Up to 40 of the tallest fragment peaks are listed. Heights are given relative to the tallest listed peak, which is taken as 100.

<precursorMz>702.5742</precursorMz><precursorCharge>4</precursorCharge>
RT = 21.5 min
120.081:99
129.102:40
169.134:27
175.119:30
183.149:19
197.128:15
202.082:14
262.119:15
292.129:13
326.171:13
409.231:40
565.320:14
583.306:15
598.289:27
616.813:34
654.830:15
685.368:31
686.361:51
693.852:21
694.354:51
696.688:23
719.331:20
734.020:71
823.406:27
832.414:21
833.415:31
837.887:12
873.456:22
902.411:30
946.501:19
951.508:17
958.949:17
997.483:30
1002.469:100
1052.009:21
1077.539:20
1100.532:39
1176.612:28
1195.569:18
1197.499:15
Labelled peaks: 837.887 y15++ | 902.411 y16++ +E | 958.949 y17++ +L | 1002.469 y18++ +S | 1052.009 y19++ +V | 1100.532 y20++ +P | 734.020 y20+++ | 292.129 b3+ +SGF | 129.102 y1-H2O+ | 946.501 y9-NH3+ | 120.081 immonium F
Putative peptide: SGFNSDPVSLEQDEHSDNVSVRSSSK, probability 0.90
Matched intensity: 40%
Cleavages seen: 7 of 25
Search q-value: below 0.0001
Source protein: non-specific serine/threonine protein kinase (Amuc_1421, B2UKX1)
Location: 4-29
Taxon: Akkermansia muciniphila
Precursor neutral mass: 2806.268 Da
Order not fixed by the main ion series: S1-F3, N4-D6, Q12-K26

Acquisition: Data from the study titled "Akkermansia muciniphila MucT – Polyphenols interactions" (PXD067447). Organism(s): Akkermansia muciniphila ATCC BAA-835. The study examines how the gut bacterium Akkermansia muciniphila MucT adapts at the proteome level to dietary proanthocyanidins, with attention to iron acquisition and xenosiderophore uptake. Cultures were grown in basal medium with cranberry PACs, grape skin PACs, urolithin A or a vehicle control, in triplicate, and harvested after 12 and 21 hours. Protease for the digest: trypsin. Peptides were fragmented with HCD and the spectra were recorded on Orbitrap Exploris 480.